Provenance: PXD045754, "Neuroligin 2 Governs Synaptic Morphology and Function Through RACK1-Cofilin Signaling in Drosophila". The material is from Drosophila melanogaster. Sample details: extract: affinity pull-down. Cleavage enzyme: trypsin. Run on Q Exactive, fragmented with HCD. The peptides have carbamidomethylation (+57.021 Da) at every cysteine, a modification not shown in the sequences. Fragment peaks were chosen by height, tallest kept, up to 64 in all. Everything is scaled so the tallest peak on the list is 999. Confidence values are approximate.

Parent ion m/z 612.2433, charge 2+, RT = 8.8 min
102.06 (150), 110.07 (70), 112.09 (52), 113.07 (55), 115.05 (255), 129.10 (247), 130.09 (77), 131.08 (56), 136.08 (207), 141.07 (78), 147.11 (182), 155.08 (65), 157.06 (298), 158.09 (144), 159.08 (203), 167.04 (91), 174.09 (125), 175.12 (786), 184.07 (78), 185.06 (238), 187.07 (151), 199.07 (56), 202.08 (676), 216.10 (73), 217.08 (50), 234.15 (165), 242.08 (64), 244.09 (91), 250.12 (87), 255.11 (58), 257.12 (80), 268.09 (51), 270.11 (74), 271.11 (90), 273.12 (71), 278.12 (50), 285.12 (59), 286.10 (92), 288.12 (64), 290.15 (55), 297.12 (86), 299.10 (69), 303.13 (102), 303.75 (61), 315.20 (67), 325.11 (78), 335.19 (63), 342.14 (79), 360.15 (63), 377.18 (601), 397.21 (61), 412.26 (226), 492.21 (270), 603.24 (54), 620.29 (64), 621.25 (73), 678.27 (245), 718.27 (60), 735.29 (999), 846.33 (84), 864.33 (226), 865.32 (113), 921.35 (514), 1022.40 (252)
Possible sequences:
1. SNTGEGGEDSDR (prob. 99%)
Modifications: none; Calculated monoisotopic mass: 1222.4698 Da; Share of listed intensity explained: 71%; Protein match: Glutamate synthase [NADH] (Glts, M9NFH8); Species: Drosophila melanogaster
Ion assignments:
102.06 150 imm(E)
110.07 70 n/a
112.09 52 imm(R-NH3)
113.07 55 n/a
115.05 255 int. GG
129.10 247 n/a
130.09 77 n/a
131.08 56 int. TG-CO
136.08 207 n/a
141.07 78 int. TG-H2O
147.11 182 n/a
155.08 65 n/a
157.06 298 n/a
158.09 144 y1-NH3
159.08 203 int. TG
167.04 91 n/a
174.09 125 a2
175.12 786 y1
184.07 78 b2-H2O
185.06 238 b2-NH3
187.07 151 int. GE
199.07 56 n/a
202.08 676 b2
216.10 73 int. NT
217.08 50 n/a
234.15 165 n/a
242.08 64 n/a
244.09 91 int. GEG
250.12 87 n/a
255.11 58 n/a
257.12 80 n/a
268.09 51 n/a
270.11 74 int. TGE-H2O
271.11 90 n/a
273.12 71 y2-NH3
278.12 50 n/a
285.12 59 b3-H2O
286.10 92 b3-NH3
288.12 64 int. TGE
290.15 55 y2
297.12 86 n/a
299.10 69 n/a
303.13 102 b3
303.75 61 n/a
315.20 67 n/a
325.11 78 n/a
335.19 63 n/a
342.14 79 b4-H2O
360.15 63 b4
377.18 601 y3
397.21 61 n/a
412.26 226 n/a
492.21 270 y4
603.24 54 b7
620.29 64 n/a
621.25 73 y5
678.27 245 y6
718.27 60 y7-NH3
735.29 999 y7
846.33 84 y8-H2O
864.33 226 y8
865.32 113 n/a
921.35 514 y9
1022.40 252 y10